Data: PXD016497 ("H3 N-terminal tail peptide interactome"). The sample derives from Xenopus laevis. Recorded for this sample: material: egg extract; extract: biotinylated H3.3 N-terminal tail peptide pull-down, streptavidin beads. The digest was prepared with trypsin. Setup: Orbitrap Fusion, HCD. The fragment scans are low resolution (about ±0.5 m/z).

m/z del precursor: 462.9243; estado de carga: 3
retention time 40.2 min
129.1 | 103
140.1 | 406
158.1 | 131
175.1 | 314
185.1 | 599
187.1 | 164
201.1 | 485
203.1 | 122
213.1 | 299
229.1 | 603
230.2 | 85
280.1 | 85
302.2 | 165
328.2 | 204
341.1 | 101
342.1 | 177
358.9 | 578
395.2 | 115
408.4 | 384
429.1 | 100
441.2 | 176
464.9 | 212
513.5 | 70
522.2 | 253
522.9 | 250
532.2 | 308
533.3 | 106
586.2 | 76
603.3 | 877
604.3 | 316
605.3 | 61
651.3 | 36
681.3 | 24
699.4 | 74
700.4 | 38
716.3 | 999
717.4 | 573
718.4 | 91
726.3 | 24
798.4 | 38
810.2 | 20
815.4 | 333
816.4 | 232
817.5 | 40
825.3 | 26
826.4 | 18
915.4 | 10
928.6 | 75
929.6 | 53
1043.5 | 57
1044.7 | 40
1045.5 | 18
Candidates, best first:
* ETLDIVLANKDR, low
* ETLDLVLANKDR, low
I/L variants: identical fragment masses.
Measured neutral mass: 1385.751 Da
Peak assignments, assuming the first: 175.1 y1, 532.2 y4, 603.3 y5, 302.2 y5^2, 716.3 y6, 358.9 y6^2, 815.4 y7, 408.4 y7^2, 928.6 y8, 464.9 y8^2, 1043.5 y9, 522.2 y9^2, 158.1 y1-17, 586.2 y5-17, 699.4 y6-17, 798.4 y7-17, 513.5 y9-18^2, 213.1 b2-18, 441.2 b4-18, 203.1 a2, 533.3 y4 13C, 604.3 y5 13C, 700.4 y6-17 13C, 717.4 y6 13C, 929.6 y8 13C, 1044.7 y9 13C